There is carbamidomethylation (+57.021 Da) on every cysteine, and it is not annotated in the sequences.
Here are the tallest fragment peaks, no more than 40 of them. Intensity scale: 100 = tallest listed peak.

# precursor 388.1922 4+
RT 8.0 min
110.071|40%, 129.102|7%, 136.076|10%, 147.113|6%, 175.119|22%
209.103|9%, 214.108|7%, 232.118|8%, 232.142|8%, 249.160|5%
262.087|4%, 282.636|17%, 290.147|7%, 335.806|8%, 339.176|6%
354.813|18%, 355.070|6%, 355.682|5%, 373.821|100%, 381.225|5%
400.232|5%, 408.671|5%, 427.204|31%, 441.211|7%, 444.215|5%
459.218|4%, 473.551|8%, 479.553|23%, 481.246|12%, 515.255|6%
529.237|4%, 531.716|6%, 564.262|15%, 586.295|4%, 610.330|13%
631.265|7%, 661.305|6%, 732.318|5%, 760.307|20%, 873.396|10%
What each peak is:
175.119 → y1
290.147 → y2
427.204 → y3
214.108 → y3(2+)
564.262 → y4
282.636 → y4(2+)
339.176 → y5(2+)
661.305 → y10(2+)
441.211 → y10(3+)
479.553 → y11(3+)
873.396 → b7
459.218 → b11(3+)
110.071 → imm(H)
Ranking:
1) LDRETEELHHDR (85%)
2) another sequence or form (15%)
Modified residues: none
Chemical formula: C63H100N22O24
Matched intensity: 39%
Backbone bonds with an ion: 7 of 11
Neutral mass: 1548.740 Da

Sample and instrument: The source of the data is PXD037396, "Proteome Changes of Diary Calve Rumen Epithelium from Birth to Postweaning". Organism of origin: Bos taurus. Conditions of this sample: strain: Holstein; material: rumen epithelium. Protein digestion was performed with trypsin. Acquisition details: instrument Q Exactive HF, fragmentation HCD.